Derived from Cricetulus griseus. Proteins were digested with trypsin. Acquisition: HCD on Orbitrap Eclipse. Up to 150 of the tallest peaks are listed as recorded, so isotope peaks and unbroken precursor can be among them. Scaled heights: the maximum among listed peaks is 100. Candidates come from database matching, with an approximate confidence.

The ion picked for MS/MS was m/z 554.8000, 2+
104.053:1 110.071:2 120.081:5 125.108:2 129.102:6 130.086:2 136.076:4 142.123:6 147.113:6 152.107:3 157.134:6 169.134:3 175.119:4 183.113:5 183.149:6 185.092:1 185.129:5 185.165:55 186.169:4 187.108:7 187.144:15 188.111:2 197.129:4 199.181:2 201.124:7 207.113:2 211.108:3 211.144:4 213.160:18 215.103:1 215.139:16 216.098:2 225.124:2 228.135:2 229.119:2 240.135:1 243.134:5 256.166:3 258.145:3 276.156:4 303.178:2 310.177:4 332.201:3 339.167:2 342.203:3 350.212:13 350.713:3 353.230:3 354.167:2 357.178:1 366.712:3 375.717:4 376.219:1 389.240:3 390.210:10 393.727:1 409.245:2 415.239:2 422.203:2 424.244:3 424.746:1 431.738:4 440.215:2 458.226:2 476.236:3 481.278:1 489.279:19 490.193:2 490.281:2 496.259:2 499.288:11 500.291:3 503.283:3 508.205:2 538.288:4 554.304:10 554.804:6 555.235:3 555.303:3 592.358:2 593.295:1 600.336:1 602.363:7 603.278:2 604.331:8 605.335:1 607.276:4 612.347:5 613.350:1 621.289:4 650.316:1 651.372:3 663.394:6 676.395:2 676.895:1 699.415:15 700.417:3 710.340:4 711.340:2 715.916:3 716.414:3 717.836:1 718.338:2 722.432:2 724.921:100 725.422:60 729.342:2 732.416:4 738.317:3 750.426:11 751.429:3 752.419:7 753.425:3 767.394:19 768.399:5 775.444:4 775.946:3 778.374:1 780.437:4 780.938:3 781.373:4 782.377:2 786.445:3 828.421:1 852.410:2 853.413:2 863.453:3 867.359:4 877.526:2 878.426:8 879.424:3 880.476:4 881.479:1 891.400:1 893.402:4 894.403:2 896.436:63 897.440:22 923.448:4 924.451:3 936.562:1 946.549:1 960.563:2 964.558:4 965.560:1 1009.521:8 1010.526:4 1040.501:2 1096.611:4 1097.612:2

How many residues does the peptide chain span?
It contains 9 residues.

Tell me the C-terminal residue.
K (lysine).

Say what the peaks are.
129.102 -> y1-H2O; 130.086 -> y1-NH3; 136.076 -> immonium Y; 147.113 -> y1; 185.165 -> a2; 186.169 -> a2 iso1; 213.160 -> b2; 258.145 -> y2-H2O; 276.156 -> y2; 339.167 -> int(NLE-H2O); 342.203 -> b3; 357.178 -> int(NLE); 389.240 -> y3; 458.226 -> int(TNLE); 496.259 -> y8-H2O^2; 503.283 -> y4; 508.205 -> int(EYTN); 604.331 -> y5; 605.335 -> y5 iso1; 767.394 -> y6; 768.399 -> y6 iso1; 878.426 -> y7-H2O; 879.424 -> y7-H2O iso1; 896.436 -> y7; 897.440 -> y7 iso1; 1009.521 -> y8; 1010.526 -> y8 iso1

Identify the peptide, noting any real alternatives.
VIEYTNLEK - firm, 99%
Likely also present: LTPVRPAAASPIVSGAR, charge 3, m/z 554.99; its peaks: 175.119 -> y1; 215.139 -> b2; 303.178 -> y3; 390.210 -> y4; 489.279 -> y5; 602.363 -> y6; 699.415 -> y7; 786.445 -> y8; 877.526 -> b9; 964.558 -> b10; 1096.611 -> y12